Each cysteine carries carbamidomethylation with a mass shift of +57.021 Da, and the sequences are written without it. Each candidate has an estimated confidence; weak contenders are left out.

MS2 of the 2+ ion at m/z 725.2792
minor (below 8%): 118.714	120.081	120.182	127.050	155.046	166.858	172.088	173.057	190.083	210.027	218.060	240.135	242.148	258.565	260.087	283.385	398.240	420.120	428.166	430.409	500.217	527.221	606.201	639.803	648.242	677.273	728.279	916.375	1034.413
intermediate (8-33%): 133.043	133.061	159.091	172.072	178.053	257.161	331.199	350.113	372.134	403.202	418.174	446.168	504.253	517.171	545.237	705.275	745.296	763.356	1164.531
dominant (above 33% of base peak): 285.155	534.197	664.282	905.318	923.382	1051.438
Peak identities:
* 127.05 = b2-H2O
* 133.04 = Imm-C(cam)
* 133.06 = y1
* 159.09 = Imm-W
* 172.07 = y2-H2O
* 173.06 = y2-NH3
* 190.08 = y2
* 218.06 = CG internal
* 260.09 = b3
* 350.11 = y3
* 372.13 = CPN internal
* 418.17 = a4
* 420.12 = y4-NH3
* 446.17 = b4
* 517.17 = y5-NH3
* 527.22 = b5-H2O
* 534.20 = y5
* 545.24 = b5
* 648.24 = y6
* 677.27 = a6
* 705.28 = b6
* 728.28 = y7-NH3
* 745.30 = y7
* 905.32 = y8
* 916.38 = b8
First choice: SGDWVCPNPSCGN - 0.99
Mods: only the fixed ones
Monoisotopic mass: 1448.5449 Da
Observed mass: 1448.544 Da

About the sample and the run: The sample was prepared from Homo sapiens. The enzyme used for digestion was trypsin. The instrument used was LTQ Orbitrap Elite. Peaks come from MaxQuant's processed lists, in which most multiply charged fragments are given as 1+.